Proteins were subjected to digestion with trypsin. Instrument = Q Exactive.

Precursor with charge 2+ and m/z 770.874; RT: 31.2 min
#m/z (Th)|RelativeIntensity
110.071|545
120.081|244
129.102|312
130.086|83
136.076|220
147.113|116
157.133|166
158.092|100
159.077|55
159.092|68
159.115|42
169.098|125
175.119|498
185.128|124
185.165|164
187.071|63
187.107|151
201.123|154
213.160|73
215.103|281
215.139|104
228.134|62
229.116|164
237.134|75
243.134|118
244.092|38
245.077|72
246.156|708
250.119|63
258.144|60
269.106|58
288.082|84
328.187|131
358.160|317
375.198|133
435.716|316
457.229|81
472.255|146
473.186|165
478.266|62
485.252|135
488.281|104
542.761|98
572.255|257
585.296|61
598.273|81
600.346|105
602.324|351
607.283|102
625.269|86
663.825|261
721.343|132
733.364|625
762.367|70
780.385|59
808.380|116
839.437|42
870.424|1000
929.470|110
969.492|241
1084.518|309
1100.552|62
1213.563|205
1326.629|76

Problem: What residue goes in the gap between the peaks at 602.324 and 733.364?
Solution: The observed gap, 131.040, agrees with the residue mass of methionine (M), 131.040.

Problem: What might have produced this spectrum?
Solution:
- VDLEDVHMNIEAR | 99%

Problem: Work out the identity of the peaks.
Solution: 110.071 is Imm-H, 158.092 is y1-NH3, 175.119 is y1, 187.107 is a2, 201.123 is DL-CO internal, 215.103 is b2, 215.139 is LE-CO internal, 228.134 is NI internal, 229.116 is DL internal, 237.134 is VH internal, 243.134 is LE internal, 245.077 is ED internal, 246.156 is y2, 269.106 is HM internal, 328.187 is b3, 358.160 is DLE internal, 375.198 is y3, 435.716 is y7++, 457.229 is b4, 473.186 is DLED internal, 485.252 is y8++, 488.281 is y4, 542.761 is y9++, 572.255 is b5, 585.296 is y5-NH3, 598.273 is y10-H2O++, 602.324 is y5, 607.283 is y10++, 663.825 is y11++, 721.343 is y12++, 733.364 is y6, 762.367 is prec-NH3++, 780.385 is a7, 808.380 is b7, 870.424 is y7, 969.492 is y8, 1084.518 is y9, 1213.563 is y10

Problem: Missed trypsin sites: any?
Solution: It has none.

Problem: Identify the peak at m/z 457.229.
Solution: The signal at m/z 457.229 is annotated b4: the first 4 residues (VDLE), charge 1+.

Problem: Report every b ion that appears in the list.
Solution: b2, b3, b4, b5 and b7.